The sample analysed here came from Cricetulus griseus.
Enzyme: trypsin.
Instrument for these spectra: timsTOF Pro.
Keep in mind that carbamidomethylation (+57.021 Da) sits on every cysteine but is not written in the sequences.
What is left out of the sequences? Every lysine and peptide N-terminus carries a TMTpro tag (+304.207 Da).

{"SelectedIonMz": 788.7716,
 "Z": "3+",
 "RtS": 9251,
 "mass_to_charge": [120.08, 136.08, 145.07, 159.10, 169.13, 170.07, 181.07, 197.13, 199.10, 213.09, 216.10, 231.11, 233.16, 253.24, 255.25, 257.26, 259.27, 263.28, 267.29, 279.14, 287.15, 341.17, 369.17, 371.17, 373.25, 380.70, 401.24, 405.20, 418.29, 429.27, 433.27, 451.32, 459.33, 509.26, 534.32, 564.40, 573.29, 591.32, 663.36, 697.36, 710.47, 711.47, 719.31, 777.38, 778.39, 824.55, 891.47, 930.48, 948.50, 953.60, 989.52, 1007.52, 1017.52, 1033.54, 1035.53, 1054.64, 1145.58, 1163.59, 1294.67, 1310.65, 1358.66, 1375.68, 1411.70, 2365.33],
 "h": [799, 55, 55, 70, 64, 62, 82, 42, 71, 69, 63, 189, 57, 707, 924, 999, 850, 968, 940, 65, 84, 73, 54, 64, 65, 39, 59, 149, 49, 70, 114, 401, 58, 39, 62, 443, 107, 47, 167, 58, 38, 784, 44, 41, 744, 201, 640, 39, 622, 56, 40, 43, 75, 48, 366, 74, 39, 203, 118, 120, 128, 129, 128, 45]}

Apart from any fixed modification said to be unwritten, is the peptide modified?
No reportable modification.

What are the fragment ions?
[(120.08, "imm. F"), (433.27, "b1"), (451.32, "y1"), (534.32, "b2"), (564.40, "y2"), (663.36, "b3"), (711.47, "y3"), (778.39, "b4"), (824.55, "y4"), (891.47, "b5"), (930.48, "b6-H2O"), (948.50, "b6"), (953.60, "y5"), (1017.52, "b7-H2O"), (1035.53, "b7"), (1054.64, "y6"), (1145.58, "b8-H2O"), (1163.59, "b8"), (1310.65, "b9"), (1411.70, "b10")]

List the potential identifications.
QTEDLGSQFTEIFIK
Certainty: 99%

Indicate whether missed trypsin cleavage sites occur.
Missed sites: 0.

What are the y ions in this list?
y1, y2, y3, y4, y5 and y6.

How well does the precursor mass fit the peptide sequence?
Calc. m/z 788.7696, error +2.5 ppm.